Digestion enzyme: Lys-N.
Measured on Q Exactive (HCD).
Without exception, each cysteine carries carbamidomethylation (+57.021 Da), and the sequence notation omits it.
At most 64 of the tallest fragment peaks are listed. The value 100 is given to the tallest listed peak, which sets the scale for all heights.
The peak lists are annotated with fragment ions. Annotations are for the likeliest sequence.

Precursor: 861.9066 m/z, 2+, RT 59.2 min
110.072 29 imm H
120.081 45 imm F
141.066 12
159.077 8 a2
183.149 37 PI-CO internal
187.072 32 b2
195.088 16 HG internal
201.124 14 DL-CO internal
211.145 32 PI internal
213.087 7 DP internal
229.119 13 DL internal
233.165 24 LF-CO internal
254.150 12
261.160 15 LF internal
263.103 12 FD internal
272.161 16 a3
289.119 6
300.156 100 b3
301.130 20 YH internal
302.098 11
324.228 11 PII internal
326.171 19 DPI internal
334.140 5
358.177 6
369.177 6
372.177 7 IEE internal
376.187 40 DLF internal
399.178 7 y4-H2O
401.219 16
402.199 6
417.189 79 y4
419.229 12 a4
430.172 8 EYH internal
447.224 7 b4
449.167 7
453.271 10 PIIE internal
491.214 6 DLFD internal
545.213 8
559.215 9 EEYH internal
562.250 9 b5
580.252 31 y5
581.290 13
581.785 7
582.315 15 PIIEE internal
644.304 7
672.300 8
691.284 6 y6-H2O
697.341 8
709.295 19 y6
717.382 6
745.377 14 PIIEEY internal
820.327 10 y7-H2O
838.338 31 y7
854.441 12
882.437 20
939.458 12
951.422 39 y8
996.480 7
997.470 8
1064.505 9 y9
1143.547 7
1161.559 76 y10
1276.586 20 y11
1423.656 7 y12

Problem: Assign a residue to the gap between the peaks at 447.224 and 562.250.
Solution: A difference of 115.026 is observed; it matches aspartate (D), residue mass 115.027.

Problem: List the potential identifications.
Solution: ADLFDPIIEEYHGGF
Probability: 99%
Other candidates: none

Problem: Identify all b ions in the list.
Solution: b2, b3, b4 and b5.

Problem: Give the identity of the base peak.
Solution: The signal at m/z 300.156 corresponds to b3, namely the first 3 residues (ADL), charge 1+.

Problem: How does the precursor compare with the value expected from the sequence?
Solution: Error in ppm: +2.9 (calculated m/z 861.9041).